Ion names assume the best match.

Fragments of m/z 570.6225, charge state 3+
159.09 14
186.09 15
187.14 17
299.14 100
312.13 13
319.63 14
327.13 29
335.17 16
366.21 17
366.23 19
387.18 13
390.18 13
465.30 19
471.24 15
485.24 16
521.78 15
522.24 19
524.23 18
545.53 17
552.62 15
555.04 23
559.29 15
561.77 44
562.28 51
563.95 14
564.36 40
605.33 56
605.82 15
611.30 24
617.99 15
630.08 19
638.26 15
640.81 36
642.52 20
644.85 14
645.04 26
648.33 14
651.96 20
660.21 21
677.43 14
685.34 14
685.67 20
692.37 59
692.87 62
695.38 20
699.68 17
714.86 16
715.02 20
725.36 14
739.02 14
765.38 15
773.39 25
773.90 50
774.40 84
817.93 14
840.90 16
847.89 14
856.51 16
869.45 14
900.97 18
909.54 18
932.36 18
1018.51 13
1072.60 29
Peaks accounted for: 366.23 (y3) | 465.30 (y4) | 564.36 (y5) | 909.54 (y8) | 1072.60 (y9) | 605.33 (y10^2+) | 692.37 (y12^2+) | 773.90 (y13^2+) | 327.13 (b2) | 638.26 (b5) | 319.63 (b5^2+) | 932.36 (b7) | 765.38 (y13-NH3^2+) | 299.14 (a2) | 312.13 (internal SSH) | 692.87 (y12^2+ isotope) | 774.40 (y13^2+ isotope)
Top candidate: YYSSHYMTLVVQSK(+4.03)
P(correct): 0.99
Mods: a SILAC label on K14
Precursor mass error: +1.4 ppm
Matched intensity: 42%
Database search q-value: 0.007
Species: Homo sapiens
Order taken from the database: T8-L9, Q12-K14

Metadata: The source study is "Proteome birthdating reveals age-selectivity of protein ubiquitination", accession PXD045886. The sample was obtained from Homo sapiens. The study develops proteome birthdating, which barcodes proteins by their time of synthesis with NeuCode isotopic lysine labels, to measure turnover and the age distribution of ubiquitinated proteins in human cells. These two runs are vehicle (DMSO) treated replicates. The sample: treatment: vehicle (DMSO). Cleaved with trypsin. Spectra from Orbitrap Fusion Lumos, fragmentation method HCD.